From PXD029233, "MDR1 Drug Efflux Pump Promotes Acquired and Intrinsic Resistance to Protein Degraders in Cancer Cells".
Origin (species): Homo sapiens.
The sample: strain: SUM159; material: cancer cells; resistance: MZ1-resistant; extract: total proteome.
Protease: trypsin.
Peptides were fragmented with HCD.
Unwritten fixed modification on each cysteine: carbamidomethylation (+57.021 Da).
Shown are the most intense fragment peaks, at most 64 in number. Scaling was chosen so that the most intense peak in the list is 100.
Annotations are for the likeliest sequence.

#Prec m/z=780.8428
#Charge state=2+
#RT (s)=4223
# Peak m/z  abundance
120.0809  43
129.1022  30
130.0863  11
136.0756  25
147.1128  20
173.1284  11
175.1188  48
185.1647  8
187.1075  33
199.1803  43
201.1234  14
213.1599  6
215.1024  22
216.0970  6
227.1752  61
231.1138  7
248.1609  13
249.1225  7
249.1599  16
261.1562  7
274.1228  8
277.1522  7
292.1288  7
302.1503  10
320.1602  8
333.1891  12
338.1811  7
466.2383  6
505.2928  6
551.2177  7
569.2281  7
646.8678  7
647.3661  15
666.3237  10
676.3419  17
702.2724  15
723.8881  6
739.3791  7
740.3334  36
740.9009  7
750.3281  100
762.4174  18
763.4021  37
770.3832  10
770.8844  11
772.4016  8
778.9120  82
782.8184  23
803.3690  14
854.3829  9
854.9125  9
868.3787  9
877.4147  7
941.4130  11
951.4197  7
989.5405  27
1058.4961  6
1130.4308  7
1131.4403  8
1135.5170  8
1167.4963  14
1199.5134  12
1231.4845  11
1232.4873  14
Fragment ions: [(175.12, "y1 +R"), (333.19, "y3 +GT"), (740.33, "y6 +PYM[Oxidation]"), (854.38, "y7 +N"), (941.41, "y8 +S"), (1199.51, "y11 +GSN"), (215.10, "b2 +DV"), (676.34, "y6-CH4SO"), (877.41, "y8-CH4SO"), (1135.52, "y11-CH4SO"), (187.11, "a2"), (292.13, "internal FGS"), (120.08, "Imm-F"), (136.08, "Imm-Y")]
Plausible peptides: {"DVFGSNSNPYM[Oxidation]GTR": "confident, 99%"}
Mods: oxidation on M11; Calculated mass: 1559.6675 Da; Share of listed intensity explained: 26%; Bond coverage: 7 of 13; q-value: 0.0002; Protein: Midasin (MDN1, Q9NU22); Protein's organism: Homo sapiens